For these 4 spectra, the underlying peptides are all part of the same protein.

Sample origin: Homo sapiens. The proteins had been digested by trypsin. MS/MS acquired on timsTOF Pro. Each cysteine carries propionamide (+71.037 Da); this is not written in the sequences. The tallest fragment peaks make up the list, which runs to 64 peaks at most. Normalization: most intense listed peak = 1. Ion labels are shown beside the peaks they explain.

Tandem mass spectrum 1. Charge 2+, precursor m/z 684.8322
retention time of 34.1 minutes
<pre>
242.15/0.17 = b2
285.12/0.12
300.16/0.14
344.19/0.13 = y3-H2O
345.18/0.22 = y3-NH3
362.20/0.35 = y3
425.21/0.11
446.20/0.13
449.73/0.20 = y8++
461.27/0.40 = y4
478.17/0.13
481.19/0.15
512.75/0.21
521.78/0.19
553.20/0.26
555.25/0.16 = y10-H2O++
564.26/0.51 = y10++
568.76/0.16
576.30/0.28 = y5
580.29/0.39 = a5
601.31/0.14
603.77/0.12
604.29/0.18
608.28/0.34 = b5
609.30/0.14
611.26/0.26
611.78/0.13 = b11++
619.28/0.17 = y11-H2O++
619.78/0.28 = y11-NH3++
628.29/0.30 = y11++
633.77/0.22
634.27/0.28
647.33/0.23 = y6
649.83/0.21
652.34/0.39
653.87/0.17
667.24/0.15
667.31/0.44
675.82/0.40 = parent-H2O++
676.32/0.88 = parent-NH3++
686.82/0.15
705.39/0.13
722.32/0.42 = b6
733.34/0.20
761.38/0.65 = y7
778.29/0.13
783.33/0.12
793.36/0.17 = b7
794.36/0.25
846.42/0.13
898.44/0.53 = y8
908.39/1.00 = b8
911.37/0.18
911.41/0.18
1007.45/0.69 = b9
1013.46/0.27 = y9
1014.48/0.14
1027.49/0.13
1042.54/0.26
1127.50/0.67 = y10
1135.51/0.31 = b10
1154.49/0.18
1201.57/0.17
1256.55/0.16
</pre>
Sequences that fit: {"LQNDHNADVQSK": 0.99}

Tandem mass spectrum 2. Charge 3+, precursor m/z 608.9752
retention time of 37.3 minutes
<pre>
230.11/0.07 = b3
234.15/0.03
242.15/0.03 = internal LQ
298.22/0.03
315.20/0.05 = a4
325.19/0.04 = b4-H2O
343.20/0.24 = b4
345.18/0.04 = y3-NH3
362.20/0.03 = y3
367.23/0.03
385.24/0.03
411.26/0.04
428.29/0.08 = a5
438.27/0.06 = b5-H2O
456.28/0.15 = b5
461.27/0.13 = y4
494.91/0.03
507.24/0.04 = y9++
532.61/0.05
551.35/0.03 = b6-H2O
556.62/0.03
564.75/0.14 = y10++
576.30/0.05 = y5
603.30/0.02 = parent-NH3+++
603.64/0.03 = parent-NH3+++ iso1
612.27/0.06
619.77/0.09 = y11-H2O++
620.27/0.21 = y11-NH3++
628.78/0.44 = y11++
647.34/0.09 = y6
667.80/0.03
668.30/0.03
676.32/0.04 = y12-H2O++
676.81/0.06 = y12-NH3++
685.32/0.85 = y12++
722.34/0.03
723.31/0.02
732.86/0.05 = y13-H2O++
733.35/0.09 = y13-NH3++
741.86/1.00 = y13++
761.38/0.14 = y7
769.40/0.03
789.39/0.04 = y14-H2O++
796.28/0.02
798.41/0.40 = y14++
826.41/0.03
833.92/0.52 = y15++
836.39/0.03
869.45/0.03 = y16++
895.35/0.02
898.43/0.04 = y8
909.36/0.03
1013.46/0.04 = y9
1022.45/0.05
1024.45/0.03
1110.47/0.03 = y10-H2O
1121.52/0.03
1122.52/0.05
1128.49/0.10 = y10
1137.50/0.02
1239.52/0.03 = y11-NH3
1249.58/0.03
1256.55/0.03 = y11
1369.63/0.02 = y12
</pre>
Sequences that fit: {"SAALLLQN(deam)DHNADVQSK": 0.99}

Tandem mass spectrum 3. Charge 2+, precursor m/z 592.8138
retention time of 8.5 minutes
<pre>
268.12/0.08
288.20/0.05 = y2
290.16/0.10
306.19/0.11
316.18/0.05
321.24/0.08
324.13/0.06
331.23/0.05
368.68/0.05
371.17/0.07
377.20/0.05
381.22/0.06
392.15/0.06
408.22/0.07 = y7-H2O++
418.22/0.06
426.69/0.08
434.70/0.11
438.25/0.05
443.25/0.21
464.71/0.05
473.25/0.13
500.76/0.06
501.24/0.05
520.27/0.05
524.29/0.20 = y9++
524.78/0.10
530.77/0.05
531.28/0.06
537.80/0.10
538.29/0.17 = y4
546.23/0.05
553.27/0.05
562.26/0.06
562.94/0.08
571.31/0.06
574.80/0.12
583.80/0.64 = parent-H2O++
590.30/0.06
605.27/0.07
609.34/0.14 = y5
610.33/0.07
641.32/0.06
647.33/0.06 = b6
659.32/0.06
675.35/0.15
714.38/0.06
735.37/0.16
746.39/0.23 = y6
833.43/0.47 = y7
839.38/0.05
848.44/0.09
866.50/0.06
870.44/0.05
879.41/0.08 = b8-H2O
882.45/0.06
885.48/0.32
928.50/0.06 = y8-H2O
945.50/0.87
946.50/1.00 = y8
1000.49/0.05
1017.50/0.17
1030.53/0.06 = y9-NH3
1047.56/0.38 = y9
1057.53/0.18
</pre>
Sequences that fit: {"HTLSHASYLR": 0.99}

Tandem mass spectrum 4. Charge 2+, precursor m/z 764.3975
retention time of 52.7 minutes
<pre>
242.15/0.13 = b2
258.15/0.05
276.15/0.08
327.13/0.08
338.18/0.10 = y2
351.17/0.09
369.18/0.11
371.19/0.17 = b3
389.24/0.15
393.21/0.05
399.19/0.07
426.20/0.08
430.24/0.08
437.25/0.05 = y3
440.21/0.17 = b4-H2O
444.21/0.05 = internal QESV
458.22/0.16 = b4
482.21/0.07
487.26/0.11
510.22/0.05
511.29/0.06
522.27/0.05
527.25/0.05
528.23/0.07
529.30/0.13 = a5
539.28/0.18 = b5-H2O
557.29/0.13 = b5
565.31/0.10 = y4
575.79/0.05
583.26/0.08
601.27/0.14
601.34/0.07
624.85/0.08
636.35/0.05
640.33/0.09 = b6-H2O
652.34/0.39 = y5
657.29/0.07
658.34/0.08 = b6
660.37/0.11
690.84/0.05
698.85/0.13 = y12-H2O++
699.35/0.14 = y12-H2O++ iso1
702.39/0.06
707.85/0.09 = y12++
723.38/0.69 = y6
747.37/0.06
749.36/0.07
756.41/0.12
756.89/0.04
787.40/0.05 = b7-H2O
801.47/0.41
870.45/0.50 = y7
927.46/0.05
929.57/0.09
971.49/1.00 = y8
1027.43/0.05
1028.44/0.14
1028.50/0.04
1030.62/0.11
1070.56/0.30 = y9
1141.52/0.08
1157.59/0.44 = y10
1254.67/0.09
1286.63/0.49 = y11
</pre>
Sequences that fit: {"IQESVTFASQVYR": 0.99}

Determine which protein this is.
Ankyrin-2 (ANK2, Q01484).